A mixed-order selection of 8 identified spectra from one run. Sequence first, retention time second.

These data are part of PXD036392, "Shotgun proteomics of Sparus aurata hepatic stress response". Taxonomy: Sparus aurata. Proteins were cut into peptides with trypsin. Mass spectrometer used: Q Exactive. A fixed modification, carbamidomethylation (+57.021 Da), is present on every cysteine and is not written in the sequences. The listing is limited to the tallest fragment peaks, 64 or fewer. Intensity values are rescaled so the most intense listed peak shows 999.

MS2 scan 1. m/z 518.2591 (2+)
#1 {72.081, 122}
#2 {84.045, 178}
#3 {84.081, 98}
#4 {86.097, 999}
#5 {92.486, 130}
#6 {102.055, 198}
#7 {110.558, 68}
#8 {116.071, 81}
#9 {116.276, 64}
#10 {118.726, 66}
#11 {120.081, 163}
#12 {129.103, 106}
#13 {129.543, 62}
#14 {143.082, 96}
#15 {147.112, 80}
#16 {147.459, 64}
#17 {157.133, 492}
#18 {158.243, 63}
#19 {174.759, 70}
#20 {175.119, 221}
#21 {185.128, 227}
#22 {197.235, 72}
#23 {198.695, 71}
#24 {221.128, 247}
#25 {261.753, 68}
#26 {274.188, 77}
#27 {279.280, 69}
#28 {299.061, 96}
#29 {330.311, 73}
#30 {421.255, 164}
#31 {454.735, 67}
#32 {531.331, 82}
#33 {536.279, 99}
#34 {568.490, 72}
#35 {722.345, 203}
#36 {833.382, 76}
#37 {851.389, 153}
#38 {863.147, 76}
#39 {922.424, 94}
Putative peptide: LAEGEDFVR (secure, 99%)
Ions assigned: 86.097 immonium L/I, 157.133 a2, 185.128 b2, 175.119 y1, 722.345 y6, 102.055 immonium E, 84.045 immonium E-18, 421.255 y3, 120.081 immonium F, 851.389 y7, 72.081 immonium V, 536.279 y4, 922.424 y8, 274.188 y2, 833.382 y7-18
tR = 46.9 min

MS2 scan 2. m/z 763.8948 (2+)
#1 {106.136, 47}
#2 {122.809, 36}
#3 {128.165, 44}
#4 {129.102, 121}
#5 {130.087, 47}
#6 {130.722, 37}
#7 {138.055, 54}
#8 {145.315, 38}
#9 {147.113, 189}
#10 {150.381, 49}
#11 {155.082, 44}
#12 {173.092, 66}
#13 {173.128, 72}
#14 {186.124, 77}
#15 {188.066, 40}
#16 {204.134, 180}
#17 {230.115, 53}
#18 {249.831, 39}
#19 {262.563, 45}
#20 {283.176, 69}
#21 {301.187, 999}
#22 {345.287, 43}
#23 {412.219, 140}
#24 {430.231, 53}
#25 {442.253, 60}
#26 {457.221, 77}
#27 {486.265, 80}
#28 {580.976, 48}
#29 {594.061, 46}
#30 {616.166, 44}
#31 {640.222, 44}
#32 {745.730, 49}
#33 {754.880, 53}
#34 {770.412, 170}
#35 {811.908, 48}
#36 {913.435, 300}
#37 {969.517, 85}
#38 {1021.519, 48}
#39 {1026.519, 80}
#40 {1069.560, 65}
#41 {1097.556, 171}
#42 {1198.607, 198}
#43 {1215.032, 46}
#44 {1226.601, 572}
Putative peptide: RVTEPSNEIAEPGK (secure, 99%)
Ions assigned: 301.187 y3, 1226.601 b11, 913.435 b8, 1198.607 a11, 147.113 y1, 204.134 y2, 1097.556 b10, 412.219 y4-18, 129.102 y1-18, 1026.519 b9, 486.265 b4, 457.221 b8^2, 186.124 y2-18, 283.176 y3-18, 1069.560 a10, 430.231 y4, 130.087 y1-17, 155.082 internal PG
tR = 24.1 min

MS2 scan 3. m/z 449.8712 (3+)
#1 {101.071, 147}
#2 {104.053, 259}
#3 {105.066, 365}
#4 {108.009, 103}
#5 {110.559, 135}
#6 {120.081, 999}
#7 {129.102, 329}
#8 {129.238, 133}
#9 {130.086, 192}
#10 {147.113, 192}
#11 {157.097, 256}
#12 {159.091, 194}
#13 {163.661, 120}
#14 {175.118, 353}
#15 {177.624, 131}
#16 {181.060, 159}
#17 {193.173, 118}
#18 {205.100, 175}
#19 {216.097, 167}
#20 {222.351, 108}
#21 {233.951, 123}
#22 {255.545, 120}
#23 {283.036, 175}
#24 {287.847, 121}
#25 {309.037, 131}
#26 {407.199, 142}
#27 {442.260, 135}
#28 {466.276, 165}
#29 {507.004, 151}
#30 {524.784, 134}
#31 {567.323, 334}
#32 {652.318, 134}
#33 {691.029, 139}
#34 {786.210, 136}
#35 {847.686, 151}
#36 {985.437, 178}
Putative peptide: SQFGDDMTYKR (secure, 99%)
Ions assigned: 120.081 immonium F, 175.118 y1, 567.323 y4, 104.053 immonium M, 985.437 y8, 216.097 b2, 466.276 y3, 101.071 immonium Q, 407.199 y6^2
tR = 34.4 min

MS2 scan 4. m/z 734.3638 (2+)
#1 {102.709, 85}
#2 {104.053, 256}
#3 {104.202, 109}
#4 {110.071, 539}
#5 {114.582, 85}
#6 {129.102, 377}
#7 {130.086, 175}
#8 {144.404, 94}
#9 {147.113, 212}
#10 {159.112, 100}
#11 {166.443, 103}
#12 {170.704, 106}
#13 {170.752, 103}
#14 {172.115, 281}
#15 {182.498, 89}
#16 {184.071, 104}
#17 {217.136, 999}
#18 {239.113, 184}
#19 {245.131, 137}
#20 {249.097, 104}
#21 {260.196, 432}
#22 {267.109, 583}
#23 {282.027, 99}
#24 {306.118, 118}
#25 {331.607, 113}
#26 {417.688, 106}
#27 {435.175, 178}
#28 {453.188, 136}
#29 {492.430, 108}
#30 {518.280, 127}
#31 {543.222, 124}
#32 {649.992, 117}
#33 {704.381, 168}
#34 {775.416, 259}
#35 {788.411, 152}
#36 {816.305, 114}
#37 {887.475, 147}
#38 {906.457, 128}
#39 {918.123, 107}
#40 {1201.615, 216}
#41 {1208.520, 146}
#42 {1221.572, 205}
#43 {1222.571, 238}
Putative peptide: HEWQVNGLEDLK (secure, 99%)
Ions assigned: 267.109 b2, 110.071 immonium H, 260.196 y2, 129.102 y1-18, 1201.615 y10, 147.113 y1, 239.113 a2, 435.175 b3-18, 130.086 y1-17, 788.411 y7, 887.475 y8, 1208.520 b10, 453.188 b3, 417.688 b7-17^2, 249.097 b2-18
tR = 73.1 min

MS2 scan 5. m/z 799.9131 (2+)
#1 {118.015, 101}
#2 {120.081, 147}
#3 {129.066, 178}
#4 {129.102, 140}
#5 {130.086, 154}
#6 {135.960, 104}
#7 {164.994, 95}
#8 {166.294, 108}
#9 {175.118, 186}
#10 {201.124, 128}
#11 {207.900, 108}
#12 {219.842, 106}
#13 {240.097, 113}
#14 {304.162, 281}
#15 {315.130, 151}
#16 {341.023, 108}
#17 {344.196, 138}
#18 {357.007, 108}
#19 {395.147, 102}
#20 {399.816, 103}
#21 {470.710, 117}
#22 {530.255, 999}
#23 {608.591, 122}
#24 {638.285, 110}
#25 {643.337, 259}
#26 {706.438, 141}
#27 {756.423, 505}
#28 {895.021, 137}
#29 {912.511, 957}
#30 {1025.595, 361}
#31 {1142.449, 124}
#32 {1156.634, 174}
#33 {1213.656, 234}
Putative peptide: AGEQGMLGVLIPEER (secure, 99%)
Ions assigned: 530.255 y4, 912.511 y8, 756.423 y6, 1025.595 y9, 304.162 y2, 643.337 y5, 1213.656 y11, 175.118 y1, 129.066 b2, 1156.634 y10, 315.130 internal GEQ, 240.097 b3-18
tR = 114.8 min

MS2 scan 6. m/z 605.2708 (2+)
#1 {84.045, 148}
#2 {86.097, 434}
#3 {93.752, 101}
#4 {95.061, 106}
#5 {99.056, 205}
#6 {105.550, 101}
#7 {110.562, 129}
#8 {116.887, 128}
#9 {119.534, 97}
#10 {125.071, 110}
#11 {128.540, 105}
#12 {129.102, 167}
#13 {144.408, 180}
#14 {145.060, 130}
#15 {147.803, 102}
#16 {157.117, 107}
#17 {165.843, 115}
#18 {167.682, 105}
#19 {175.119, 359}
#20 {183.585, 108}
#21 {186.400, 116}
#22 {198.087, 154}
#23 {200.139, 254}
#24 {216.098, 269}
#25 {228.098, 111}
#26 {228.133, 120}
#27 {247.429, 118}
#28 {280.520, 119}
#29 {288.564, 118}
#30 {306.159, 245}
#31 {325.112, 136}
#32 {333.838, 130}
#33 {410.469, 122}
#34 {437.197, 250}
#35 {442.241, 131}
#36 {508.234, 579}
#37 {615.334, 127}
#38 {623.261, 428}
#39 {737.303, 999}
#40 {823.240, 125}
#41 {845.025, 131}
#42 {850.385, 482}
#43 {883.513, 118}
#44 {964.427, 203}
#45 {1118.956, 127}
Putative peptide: GSTNINDAMMR (secure, 99%)
Ions assigned: 737.303 y6, 508.234 y4, 850.385 y7, 86.097 immonium L/I, 623.261 y5, 175.119 y1, 216.098 internal TN, 200.139 internal NI-28, 437.197 y3, 306.159 y2, 964.427 y8, 198.087 internal TN-18, 145.060 b2, 228.133 internal NI, 228.098 b3-18
tR = 40.1 min

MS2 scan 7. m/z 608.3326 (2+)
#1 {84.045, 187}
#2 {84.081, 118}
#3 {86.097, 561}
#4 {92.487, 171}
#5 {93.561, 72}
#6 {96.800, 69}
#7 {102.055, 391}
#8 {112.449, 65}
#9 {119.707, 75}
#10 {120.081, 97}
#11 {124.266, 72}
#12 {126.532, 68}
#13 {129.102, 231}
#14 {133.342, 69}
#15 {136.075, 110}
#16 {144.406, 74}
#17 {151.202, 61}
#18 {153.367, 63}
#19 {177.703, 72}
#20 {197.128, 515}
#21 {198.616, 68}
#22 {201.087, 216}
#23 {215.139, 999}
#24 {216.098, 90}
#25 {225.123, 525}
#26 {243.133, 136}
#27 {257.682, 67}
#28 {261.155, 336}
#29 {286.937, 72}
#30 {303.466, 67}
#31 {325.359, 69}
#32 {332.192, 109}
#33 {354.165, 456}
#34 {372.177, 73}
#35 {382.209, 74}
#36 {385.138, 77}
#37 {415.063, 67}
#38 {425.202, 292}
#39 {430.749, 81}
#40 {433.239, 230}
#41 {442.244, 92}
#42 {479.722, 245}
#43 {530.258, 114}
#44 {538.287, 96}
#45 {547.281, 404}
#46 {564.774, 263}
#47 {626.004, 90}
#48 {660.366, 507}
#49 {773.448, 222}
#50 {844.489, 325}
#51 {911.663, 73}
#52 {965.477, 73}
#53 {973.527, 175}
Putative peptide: ELEALLNTANK (secure, 99%)
Ions assigned: 215.139 a2, 86.097 immonium L/I, 225.123 b2-18, 660.366 y6, 354.165 b3-18, 547.281 y5, 102.055 a1, 261.155 y2, 844.489 y8, 425.202 b4-18, 129.102 y1-18, 433.239 y4, 773.448 y7, 201.087 internal EA, 84.045 immonium E-18, 973.527 y9, 243.133 b2, 84.081 immonium K-17, 530.258 y5-17, 332.192 y3, 538.287 b5-18, 216.098 internal NT, 372.177 b3
tR = 71.4 min

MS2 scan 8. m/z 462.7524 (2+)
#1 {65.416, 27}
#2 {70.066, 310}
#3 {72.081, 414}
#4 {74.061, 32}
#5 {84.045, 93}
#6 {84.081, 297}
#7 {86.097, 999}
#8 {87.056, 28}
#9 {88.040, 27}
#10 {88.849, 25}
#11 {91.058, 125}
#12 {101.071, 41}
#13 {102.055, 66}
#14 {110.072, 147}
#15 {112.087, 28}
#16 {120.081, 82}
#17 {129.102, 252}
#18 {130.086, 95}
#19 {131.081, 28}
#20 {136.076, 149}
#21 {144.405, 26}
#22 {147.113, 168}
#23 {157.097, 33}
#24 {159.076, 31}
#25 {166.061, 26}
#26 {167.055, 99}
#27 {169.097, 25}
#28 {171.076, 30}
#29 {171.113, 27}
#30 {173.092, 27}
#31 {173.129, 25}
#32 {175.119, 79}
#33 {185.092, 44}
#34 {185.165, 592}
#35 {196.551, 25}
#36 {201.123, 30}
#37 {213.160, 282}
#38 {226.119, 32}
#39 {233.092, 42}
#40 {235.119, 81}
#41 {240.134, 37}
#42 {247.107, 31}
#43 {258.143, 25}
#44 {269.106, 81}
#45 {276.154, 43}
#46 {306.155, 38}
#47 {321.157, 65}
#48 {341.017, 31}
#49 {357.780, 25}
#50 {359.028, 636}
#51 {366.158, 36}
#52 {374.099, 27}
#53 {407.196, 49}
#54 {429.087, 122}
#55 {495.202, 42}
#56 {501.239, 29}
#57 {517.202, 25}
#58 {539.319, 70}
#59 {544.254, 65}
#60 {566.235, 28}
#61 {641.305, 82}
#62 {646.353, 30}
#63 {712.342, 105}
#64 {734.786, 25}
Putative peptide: LVAPHMEK (secure, 99%)
Ions assigned: 86.097 immonium L/I, 185.165 a2, 72.081 immonium V, 70.066 immonium P, 84.081 immonium K-17, 213.160 b2, 129.102 y1-18, 147.113 y1, 110.072 immonium H, 712.342 y6, 130.086 y1-17, 84.045 immonium E-18, 641.305 y5, 269.106 internal HM, 235.119 internal PH, 102.055 immonium E, 544.254 y4, 321.157 y5^2, 407.196 y3, 276.154 y2, 495.202 internal PHME, 306.155 internal APH, 366.158 internal PHM, 171.113 internal VA, 169.097 internal AP, 258.143 y2-18
tR = 22.2 min